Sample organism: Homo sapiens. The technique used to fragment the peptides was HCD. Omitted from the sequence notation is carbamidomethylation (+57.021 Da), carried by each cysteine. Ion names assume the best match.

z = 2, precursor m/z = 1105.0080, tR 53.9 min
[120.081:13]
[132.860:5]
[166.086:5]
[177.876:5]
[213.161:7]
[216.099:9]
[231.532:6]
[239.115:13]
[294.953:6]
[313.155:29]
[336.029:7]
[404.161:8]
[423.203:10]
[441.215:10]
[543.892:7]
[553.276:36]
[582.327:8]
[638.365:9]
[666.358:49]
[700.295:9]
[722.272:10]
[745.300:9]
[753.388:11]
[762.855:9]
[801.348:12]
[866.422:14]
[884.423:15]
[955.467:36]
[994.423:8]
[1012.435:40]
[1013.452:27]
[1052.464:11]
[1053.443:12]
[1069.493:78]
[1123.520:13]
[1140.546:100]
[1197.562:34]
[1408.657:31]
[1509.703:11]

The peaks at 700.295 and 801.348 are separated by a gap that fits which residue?
The residue matching the gap of 101.053 is threonine (T), residue mass 101.048.

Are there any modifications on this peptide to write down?
Modified: yes (deamidation on N17).

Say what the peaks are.
120.081 imm. F, 166.086 y1, 216.099 int NT, 239.115 b2, 313.155 y2, 404.161 int SMAN, 423.203 y3-H2O, 441.215 y3, 553.276 b6, 638.365 a7, 666.358 b7, 700.295 y6, 753.388 b8, 801.348 y7, 866.422 b9-H2O, 884.423 b9, 955.467 b10, 994.423 y9-H2O, 1012.435 y9, 1013.452 b21-H2O^2, 1052.464 b11-NH3, 1069.493 b11, 1123.520 b12-NH3, 1140.546 b12, 1197.562 b13, 1408.657 b15, 1509.703 b16

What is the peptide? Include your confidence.
1) HTGSGILSMANAGPNTN(+0.98)GSQFF (confidence 0.95)

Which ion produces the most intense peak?
m/z 1140.546 is due to b12, that is, the first 12 residues (HTGSGILSMANA), charge 1+.

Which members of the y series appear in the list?
y1, y2, y3, y6, y7 and y9.